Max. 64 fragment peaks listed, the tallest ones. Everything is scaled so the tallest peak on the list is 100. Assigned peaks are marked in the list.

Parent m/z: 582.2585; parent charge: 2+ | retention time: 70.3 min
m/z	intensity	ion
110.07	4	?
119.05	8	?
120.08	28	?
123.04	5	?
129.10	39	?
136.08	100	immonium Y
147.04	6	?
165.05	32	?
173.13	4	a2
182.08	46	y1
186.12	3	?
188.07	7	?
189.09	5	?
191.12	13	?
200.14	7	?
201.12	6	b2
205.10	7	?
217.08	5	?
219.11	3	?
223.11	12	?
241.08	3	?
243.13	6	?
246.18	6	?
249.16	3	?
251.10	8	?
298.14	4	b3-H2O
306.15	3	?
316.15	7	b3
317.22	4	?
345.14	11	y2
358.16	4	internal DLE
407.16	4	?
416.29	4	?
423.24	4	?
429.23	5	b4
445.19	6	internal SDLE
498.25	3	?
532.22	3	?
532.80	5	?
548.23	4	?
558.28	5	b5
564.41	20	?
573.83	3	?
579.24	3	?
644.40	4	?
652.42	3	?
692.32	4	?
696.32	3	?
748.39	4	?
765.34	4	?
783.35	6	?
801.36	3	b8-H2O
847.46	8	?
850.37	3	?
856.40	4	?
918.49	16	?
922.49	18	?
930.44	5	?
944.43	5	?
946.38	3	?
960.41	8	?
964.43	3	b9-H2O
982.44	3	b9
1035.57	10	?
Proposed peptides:
#1 LSDLESSSYY: very high, 99%
Mass error: -0.5 ppm; Bonds covered: 6 of 9; Source protein: Nuclear factor 1 A-type (NFIA, Q12857); Taxon: Homo sapiens; Neutral mass: 1162.502 Da
Probable co-eluting peptide: KLYDIDVAKV (2+), giving y2 246.18, y3 317.22, y4 416.29, y6 644.40, b6 748.39, b7 847.46, b8 918.49, y8 922.49, y9 1035.57

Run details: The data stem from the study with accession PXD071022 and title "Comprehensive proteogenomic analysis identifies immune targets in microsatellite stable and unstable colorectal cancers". Biological source: Homo sapiens. Conditions of this sample: material: primary tumor tissue (rectum); clinical group: rectum adenocarcinoma; extract: HLA class I peptides (W6/32 immunoprecipitation). The peptides were measured without protease digestion. Instrument = Orbitrap Ascend.